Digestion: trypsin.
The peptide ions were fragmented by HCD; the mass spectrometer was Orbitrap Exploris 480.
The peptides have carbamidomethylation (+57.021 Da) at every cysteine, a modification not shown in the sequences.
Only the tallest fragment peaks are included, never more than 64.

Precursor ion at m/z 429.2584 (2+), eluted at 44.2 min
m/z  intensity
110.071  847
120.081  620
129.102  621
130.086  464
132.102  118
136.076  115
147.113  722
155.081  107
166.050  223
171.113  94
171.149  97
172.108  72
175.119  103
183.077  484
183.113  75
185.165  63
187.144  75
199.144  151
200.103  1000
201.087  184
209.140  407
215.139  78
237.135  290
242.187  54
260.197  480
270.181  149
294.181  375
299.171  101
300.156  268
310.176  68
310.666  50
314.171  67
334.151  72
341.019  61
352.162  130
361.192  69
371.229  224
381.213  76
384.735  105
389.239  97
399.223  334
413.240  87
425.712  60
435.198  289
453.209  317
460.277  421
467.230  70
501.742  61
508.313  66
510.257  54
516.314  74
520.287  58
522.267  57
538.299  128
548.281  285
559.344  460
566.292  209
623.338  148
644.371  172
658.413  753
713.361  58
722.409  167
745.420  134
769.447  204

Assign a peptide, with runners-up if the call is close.
AQVVAEIK
Match probability: 99%

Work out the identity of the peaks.
y1-H2O at 129.102, y1-NH3 at 130.086, y1 at 147.113, int(VA) at 171.113, int(VV-CO) at 171.149, a2 at 172.108, b2-NH3 at 183.077, int(VV) at 199.144, b2 at 200.103, int(AE) at 201.087, y2-H2O at 242.187, y2 at 260.197, int(VVA) at 270.181, b3 at 299.171, int(VAE) at 300.156, int(AEI) at 314.171, y3-H2O at 371.229, b4-NH3 at 381.213, y7-H2O²⁺ at 384.735, y3 at 389.239, int(VVAE) at 399.223, int(VAEI) at 413.240, y4 at 460.277, y5 at 559.344, y6 at 658.413, y7-NH3 at 769.447
Further peaks fit a co-eluting peptide: HVDTIFK [z=2] - b2 at 237.135, y2 at 294.181, b3 at 352.162, b4 at 453.209, y4 at 508.313, b5 at 566.292, y5 at 623.338, b6 at 713.361, y6 at 722.409